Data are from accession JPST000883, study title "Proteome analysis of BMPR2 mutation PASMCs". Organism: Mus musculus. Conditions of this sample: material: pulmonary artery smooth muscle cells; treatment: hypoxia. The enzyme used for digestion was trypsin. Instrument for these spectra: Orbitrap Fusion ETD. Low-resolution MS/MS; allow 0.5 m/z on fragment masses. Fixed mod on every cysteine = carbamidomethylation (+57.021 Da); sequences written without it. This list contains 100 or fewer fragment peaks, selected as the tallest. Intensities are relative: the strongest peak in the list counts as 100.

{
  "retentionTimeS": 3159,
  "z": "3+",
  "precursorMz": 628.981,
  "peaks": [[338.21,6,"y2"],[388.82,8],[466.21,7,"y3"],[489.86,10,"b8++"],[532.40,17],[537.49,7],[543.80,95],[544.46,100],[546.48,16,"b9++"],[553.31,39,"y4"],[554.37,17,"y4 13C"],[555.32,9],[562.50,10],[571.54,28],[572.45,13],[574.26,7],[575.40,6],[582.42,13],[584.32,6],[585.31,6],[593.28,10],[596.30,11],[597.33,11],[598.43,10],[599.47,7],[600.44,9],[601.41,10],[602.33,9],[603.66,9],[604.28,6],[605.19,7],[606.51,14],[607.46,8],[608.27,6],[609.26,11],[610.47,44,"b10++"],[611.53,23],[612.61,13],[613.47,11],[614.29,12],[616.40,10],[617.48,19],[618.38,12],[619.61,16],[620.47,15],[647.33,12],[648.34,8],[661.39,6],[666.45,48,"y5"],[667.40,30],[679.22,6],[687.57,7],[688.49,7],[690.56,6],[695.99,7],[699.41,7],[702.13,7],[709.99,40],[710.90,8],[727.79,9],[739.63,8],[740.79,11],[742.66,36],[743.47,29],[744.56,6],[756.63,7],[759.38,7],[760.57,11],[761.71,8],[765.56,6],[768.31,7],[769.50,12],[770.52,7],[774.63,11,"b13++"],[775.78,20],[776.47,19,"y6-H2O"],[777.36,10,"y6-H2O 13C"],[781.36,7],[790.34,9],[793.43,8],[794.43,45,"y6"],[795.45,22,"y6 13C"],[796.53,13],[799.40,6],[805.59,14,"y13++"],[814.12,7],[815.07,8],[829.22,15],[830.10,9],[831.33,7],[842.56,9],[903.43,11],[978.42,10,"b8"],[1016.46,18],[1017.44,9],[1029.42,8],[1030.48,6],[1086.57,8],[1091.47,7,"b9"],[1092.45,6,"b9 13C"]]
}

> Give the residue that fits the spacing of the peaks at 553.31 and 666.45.
A residue mass of 113.08, that of leucine or isoleucine (L/I), matches the observed gap of 113.14.

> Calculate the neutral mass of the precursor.
Mass (neutral) 1883.921 Da, computed as (m/z − 1.00728) × 3.

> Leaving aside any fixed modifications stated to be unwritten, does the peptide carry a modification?
No, none.

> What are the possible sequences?
CDELKGQFLQLSQYR (prob. 99%)